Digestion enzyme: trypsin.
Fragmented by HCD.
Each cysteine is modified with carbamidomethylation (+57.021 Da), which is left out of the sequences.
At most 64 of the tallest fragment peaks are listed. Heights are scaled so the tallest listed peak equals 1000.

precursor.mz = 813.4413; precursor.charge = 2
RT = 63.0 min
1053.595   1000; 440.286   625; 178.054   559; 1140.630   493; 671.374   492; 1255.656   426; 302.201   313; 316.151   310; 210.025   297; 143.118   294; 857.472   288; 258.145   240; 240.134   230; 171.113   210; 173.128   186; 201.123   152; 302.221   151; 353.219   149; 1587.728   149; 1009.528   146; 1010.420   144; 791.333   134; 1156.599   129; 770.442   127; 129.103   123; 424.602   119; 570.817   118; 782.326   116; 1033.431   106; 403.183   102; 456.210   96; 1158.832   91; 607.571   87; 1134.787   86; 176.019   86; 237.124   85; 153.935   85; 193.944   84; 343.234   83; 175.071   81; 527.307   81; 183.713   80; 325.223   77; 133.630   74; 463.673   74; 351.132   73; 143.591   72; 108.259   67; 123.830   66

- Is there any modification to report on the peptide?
  None to report.

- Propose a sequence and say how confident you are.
  * AVSLDSPVSVGSSPPVK, almost certain

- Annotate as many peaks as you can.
  y11 = 1053.595, y4 = 440.286, y12 = 1140.630, y7 = 671.374, y13 = 1255.656, SLD internal = 316.151, a2 = 143.118, y9 = 857.472, b3 = 258.145, b3-H2O = 240.134, b2 = 171.113, SL-CO internal = 173.128, SL internal = 201.123, b4-H2O = 353.219, y8 = 770.442, y1-H2O = 129.103, y12++ = 570.817, SLDS internal = 403.183, y3 = 343.234, SS internal = 175.071, y3-H2O = 325.223

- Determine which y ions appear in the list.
  y3, y4, y7, y8, y9, y11, y12 and y13.

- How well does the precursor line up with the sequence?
  Error +0.5 ppm vs. calculated m/z 813.4409.

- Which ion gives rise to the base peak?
  What appears at m/z 1053.595 is y11, namely the last 11 residues (PVSVGSSPPVK), charge 1+.

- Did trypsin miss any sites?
  None.